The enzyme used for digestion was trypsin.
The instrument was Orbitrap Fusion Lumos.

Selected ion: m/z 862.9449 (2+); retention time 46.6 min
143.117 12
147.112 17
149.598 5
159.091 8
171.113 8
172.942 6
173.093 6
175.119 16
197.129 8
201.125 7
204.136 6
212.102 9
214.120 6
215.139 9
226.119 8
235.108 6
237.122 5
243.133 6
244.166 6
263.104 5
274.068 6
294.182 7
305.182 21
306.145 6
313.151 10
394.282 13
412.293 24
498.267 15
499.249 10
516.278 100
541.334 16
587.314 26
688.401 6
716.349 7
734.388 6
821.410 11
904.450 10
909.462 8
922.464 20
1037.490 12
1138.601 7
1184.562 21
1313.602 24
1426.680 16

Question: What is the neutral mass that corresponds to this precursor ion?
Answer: 1723.875 Da, calculated as (m/z − 1.00728) × 2.

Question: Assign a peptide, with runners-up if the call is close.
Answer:
- GLKLEFDTSFAPNTGK, probability 99%

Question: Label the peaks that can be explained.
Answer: 143.12 a2 | 147.11 y1 | 171.11 b2 | 204.14 y2 | 212.10 PN internal | 215.14 LE-CO internal | 235.11 SF internal | 243.13 LE internal | 263.10 FD internal | 305.18 y3 | 306.15 SFA internal | 313.15 PNT internal | 394.28 b4-H2O | 412.29 b4 | 498.27 y5-H2O | 499.25 y5-NH3 | 516.28 y5 | 541.33 b5 | 587.31 y6 | 688.40 b6 | 734.39 y7 | 821.41 y8 | 904.45 y9-H2O | 922.46 y9 | 1037.49 y10 | 1184.56 y11 | 1313.60 y12 | 1426.68 y13

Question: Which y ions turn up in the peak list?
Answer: y1, y2, y3, y5, y6, y7, y8, y9, y10, y11, y12 and y13.

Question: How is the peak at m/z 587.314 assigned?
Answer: m/z 587.314 corresponds to y6, i.e. the last 6 residues (APNTGK), charge 1+.

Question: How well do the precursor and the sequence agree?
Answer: Expected m/z 862.9463; deviation -1.7 ppm.

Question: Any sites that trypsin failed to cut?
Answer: Cleavage did not occur after K3; the total is 1.